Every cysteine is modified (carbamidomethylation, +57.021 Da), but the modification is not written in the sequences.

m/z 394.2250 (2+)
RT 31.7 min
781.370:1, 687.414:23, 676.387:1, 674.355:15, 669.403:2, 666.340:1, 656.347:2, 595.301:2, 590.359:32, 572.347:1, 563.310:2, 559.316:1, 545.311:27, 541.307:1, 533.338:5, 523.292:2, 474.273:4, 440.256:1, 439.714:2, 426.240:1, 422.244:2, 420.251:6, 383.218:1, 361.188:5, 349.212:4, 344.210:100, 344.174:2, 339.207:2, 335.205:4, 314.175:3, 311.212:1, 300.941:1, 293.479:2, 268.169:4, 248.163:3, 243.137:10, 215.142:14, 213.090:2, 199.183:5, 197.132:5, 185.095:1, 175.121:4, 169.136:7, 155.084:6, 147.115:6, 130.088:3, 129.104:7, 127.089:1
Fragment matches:
| m/z | ion |
|---|---|
| 175.12 | y1 |
| 361.19 | y3 |
| 474.27 | y4 |
| 545.31 | y5 |
| 674.36 | y6 |
| 243.14 | b2 |
| 314.18 | b3 |
| 656.35 | y6-H2O |
| 215.14 | a2 |
Possible peptides:
* IEALGER, 0.98
Mods: none
Chemical formula: C33H58N10O12
Theoretical neutral mass: 786.4236 Da
Backbone bonds with an ion: 5 of 6
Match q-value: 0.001
Protein match: L-cystine uptake protein TcyP (RAK27_02330, A0AAW9JPJ7)
Protein positions: 148-154
Neutral mass: 786.435 Da
Another precursor seems to contribute: VPGLATTK [z=2] - y1 147.12, b2 197.13, y2 248.16, y3 349.21, y4 420.25, y5 533.34, y6 590.36, y7 687.41

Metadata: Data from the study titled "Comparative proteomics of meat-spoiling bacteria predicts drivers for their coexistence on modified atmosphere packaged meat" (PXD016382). Experimental condition: material: bacterial cells; medium: meat simulation medium; time: exponential growth phase. Protease: trypsin. Fragmentation: HCD; instrument: Q Exactive HF-X.